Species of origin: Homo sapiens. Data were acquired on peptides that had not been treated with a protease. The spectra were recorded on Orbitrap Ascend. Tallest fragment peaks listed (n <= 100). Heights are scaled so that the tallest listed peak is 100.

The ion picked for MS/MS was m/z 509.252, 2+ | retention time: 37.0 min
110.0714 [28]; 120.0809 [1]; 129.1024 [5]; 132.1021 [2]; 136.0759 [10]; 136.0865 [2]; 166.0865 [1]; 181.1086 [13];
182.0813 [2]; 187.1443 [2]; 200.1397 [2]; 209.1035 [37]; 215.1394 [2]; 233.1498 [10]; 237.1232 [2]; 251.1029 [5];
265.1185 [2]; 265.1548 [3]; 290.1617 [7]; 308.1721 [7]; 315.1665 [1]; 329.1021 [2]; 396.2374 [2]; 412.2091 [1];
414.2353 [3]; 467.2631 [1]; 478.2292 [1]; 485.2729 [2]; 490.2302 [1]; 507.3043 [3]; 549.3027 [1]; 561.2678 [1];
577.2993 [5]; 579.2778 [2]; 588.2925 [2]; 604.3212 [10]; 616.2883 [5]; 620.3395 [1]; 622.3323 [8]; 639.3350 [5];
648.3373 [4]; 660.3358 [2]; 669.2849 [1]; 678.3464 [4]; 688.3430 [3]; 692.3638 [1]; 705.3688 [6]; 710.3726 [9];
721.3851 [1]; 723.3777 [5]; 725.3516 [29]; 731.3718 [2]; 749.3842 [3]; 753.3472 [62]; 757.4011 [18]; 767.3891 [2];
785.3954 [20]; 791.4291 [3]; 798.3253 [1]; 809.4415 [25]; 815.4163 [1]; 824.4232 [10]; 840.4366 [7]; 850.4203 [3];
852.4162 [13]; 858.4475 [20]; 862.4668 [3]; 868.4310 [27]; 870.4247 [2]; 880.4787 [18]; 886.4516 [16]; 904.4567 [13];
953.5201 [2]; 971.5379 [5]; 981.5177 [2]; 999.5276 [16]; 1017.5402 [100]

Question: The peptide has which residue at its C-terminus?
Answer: F (phenylalanine).

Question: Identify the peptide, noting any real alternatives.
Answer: MAERGAHVF, 0.95

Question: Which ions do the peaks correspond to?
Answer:
110.07	imm H
120.08	imm F
166.09	y1+
265.15	y2+
308.17	int(AHV)
588.29	a6+
616.29	b6+
725.35	a7+
753.35	b7+
815.42	y7+
824.42	a8+
852.42	b8+
886.45	y8+

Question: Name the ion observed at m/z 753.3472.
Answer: You are looking at b7+ at m/z 753.3472, which corresponds to the first 7 residues (MAERGAH), charge 1+.